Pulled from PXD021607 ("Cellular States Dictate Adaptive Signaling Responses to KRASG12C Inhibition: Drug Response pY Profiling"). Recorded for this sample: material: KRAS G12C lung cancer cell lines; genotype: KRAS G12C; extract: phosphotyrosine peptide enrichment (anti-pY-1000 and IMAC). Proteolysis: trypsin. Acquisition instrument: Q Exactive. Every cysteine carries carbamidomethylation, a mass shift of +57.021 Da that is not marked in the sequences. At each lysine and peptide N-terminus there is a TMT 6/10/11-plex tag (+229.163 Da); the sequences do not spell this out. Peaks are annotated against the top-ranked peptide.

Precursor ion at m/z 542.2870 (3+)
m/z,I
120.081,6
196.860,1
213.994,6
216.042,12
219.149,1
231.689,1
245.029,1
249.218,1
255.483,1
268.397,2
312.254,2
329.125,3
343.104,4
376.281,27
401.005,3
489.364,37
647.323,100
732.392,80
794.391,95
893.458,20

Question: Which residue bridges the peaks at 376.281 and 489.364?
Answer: Taking the difference yields 113.083, in agreement with leucine or isoleucine (L/I), residue mass 113.084.

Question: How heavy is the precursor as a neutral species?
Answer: Neutral mass: 1623.839 Da; formula: (m/z − 1.00728) × 3.

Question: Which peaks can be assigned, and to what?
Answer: {"376.281": "y1", "489.364": "y2", "732.392": "y3", "647.323": "b4", "794.391": "b5", "893.458": "b6", "343.104": "int VY[Phospho]", "120.081": "imm(F)", "216.042": "imm(Y(ph))"}

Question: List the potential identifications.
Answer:
* NTSDFVY[Phospho]LK [almost certain]

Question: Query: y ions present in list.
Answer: y1, y2 and y3.

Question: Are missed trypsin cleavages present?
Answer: Zero.